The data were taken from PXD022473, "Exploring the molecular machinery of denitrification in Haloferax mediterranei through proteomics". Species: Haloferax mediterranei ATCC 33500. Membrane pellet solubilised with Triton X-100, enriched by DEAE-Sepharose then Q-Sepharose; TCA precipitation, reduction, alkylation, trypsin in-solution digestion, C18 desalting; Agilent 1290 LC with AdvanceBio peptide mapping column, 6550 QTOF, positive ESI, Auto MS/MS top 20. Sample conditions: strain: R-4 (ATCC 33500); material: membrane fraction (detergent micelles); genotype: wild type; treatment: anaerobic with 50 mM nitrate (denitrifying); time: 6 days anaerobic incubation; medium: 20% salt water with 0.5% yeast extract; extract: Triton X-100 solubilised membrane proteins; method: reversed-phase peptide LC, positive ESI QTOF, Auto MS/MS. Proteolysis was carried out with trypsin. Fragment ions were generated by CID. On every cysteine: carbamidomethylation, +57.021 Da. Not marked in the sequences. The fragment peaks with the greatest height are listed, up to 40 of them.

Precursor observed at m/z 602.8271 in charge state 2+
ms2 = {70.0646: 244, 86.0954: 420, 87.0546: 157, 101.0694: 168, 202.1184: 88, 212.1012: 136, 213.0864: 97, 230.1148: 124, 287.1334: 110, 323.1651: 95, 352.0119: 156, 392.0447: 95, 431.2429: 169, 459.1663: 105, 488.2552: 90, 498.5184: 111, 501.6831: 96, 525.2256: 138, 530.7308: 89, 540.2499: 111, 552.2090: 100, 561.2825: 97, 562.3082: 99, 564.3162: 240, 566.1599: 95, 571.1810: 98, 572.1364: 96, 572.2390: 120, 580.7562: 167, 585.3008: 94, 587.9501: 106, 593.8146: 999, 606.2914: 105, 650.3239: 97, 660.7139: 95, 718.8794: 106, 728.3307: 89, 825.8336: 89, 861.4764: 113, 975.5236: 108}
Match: QTGGPTVFELR (probable, 90%)
PTMs: none
Chemical formula: C53H85N15O17
Calculated monoisotopic mass: 1203.6248 Da
Mass error: +12.3 ppm
Explained intensity: 53%
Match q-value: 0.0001
From protein: DNA-binding protein (HFX_2883, I3R8J3)
Residues: 251-261
Organism: Haloferax mediterranei
Order taken from the database: Q1-T2, P5-V7, F8-R11
Peak annotations:
- 70.0646: P immonium
- 86.0954: L/I immonium
- 101.0694: a1+
- 202.1184: a2+
- 212.1012: b2-H2O+
- 213.0864: b2-NH3+
- 230.1148: b2+
- 287.1334: b3+
- 431.2429: y7++
- 525.2256: b6-NH3+
- 564.3162: y4+
- 593.8146: p-H2O++
- 861.4764: y7+
- 975.5236: y9+